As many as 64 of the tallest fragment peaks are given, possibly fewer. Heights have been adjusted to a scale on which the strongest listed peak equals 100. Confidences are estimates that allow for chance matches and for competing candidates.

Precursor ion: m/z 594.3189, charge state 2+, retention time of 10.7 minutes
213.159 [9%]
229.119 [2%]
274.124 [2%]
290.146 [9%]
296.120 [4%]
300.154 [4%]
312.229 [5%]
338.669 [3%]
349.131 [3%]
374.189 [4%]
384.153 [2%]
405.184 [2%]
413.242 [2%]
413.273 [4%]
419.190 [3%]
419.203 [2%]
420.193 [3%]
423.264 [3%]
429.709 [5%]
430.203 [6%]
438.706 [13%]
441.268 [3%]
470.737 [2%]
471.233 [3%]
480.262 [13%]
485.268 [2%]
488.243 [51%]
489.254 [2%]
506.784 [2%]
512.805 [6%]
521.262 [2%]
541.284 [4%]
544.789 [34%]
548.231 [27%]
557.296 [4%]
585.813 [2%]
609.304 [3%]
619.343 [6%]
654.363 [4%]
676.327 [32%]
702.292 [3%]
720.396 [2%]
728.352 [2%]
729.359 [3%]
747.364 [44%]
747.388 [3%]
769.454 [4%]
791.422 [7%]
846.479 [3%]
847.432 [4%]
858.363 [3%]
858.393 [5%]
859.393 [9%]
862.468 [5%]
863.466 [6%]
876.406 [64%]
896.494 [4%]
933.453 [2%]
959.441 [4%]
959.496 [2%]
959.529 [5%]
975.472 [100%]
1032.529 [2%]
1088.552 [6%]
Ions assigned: 213.159 -> b2; 229.119 -> int(VE); 290.146 -> y2; 300.154 -> int(VEA); 312.229 -> b3; 338.669 -> y5 2+; 374.189 -> y6 2+; 413.242 -> int(IVEA); 413.273 -> a4; 419.190 -> y3; 423.264 -> b4-H2O; 429.709 -> y7-H2O 2+; 438.706 -> y7 2+; 441.268 -> b4; 488.243 -> y8 2+; 544.789 -> y9 2+; 548.231 -> y4; 585.813 -> precursor-NH3 2+; 676.327 -> y5; 729.359 -> y6-H2O; 747.364 -> y6; 769.454 -> b7; 858.393 -> y7-H2O; 859.393 -> y7-NH3; 876.406 -> y7; 975.472 -> y8; 1088.552 -> y9
First choice: VIVEAKEEDR
Estimated probability: 0.99
Modified residues: none | Formula: C50H86N14O19 | Intensity explained: 77% | Backbone bonds with an ion: 8 of 9 | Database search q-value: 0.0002

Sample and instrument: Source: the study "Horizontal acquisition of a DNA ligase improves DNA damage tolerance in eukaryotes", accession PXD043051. The analysed material came from Adineta vaga. Sample conditions: material: whole animal soluble protein extract. Proteolysis: trypsin. MS/MS acquired on timsTOF Pro.